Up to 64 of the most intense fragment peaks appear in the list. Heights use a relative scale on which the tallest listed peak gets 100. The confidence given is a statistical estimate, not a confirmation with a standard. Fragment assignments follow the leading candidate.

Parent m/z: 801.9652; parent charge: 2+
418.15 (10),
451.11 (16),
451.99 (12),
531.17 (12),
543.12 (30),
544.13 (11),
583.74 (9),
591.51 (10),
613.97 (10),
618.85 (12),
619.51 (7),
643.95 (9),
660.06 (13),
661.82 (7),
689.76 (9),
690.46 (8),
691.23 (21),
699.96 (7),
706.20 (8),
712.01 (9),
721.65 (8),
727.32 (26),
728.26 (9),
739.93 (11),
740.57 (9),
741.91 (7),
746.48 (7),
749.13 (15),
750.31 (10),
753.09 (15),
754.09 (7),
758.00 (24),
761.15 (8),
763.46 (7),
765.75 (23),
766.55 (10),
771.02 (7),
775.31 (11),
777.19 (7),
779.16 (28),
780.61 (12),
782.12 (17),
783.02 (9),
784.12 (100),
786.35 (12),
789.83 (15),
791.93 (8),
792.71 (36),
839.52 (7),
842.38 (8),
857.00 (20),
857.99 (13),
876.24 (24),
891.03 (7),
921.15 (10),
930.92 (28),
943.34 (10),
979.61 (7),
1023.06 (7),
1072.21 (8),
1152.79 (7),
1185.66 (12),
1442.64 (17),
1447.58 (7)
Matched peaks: {"y1 +K[+304.2071]": 451.11, "y3 +FE": 727.32, "y4 +D": 842.38, "y5 +T": 943.34, "y6 +E": 1072.21, "y7 +I": 1185.66, "b1 +[+304.2071]-I": 418.15, "b2 +I": 531.17, "b3 +E": 660.06, "b4 +T": 761.15, "b5 +D": 876.24, "precursor-H2O²⁺": 792.71, "y3 isotope": 728.26}
Ranking:
  [+304.2071]-IIETDFEK[+304.2071] | 0.98
Precursor error: -0.2 ppm
Explained intensity: 22%
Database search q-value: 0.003
Order not fixed by the main ion series: F6-E7

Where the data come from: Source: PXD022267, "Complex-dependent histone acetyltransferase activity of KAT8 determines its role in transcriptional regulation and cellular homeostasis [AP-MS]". Organism(s): Homo sapiens. Anti-FLAG M2 immunoprecipitation from THP-1 lysates, on-bead LysC/trypsin digestion, TMTpro 16-plex labelling, high-pH reversed-phase fractionation into superfractions; nanoAcquity UPLC, 50 cm EasySpray column, Orbitrap Fusion Lumos SPS-MS3. Experimental condition: strain: THP-1; material: cells, anti-FLAG immunoprecipitate; treatment: anti-FLAG pull-down; mixed bait: parental, FLAG-KANSL2, FLAG-KANSL3, FLAG-KAT8. For digestion, trypsin was used. Spectra were acquired by CID fragmentation; the instrument was Orbitrap Fusion Lumos. MS2 resolution: low (0.5 m/z tolerance).